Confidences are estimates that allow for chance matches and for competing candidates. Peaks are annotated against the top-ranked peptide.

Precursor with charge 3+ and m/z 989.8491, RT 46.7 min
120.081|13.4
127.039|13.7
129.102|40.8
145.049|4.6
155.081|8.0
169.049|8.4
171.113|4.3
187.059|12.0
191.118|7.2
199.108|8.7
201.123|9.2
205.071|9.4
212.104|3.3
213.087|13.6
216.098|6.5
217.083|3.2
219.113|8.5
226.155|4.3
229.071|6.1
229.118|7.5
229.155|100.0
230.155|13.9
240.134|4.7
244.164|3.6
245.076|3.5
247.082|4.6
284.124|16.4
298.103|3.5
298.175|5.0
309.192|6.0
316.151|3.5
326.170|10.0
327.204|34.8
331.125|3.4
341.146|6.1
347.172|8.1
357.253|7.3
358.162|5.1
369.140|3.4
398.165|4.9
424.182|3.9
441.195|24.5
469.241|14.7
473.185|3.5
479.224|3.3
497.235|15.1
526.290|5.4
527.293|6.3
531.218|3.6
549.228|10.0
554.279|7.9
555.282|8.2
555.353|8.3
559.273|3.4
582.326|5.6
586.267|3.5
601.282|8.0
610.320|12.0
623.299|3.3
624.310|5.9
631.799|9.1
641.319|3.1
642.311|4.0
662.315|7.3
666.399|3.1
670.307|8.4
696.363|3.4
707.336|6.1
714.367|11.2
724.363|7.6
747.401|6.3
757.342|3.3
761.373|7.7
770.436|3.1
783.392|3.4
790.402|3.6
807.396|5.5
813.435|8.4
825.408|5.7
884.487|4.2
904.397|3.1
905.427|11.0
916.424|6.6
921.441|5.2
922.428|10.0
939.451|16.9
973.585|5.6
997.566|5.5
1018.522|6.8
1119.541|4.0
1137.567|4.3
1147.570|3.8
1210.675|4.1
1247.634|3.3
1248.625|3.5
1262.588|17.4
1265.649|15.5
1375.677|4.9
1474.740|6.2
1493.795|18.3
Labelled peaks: 120.081 [imm(F)], 191.118 [a2], 219.113 [b2], 229.155 [y2], 284.124 [int(PGE)], 316.151 [int(SDI)], 327.204 [int(VLN)], 331.125 [int(QSD)], 341.146 [int(PGEG)], 347.172 [b3], 357.253 [y3], 358.162 [int(DIE)], 398.165 [int(PGEGG)], 473.185 [int(DIED)], 497.235 [int(PGEGGV)], 531.218 [b5-H2O], 549.228 [b5], 555.353 [y5], 631.799 [b11++], 662.315 [b6], 747.401 [y15++], 770.436 [y7], 790.402 [b7], 884.487 [y8], 905.427 [b8], 997.566 [y9], 1018.522 [b9], 1147.570 [b10], 1210.675 [y12], 1262.588 [b11], 1375.677 [b12], 1474.740 [b13], 1493.795 [y15]
Proposed sequence: FAQSDIKDIEDLVPGEGGVLNTNPTKPL (0.99)
Mods: none
Molecular formula: C131H211N33O45
Mass error: +0.6 ppm
Share of listed intensity explained: 43%
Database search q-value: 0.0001
Termini: one end was not made by the enzyme

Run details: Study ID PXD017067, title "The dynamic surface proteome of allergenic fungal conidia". The sample: organism: Alternaria alternata; material: resting conidia. The protease used was trypsin. Instrument = Q Exactive.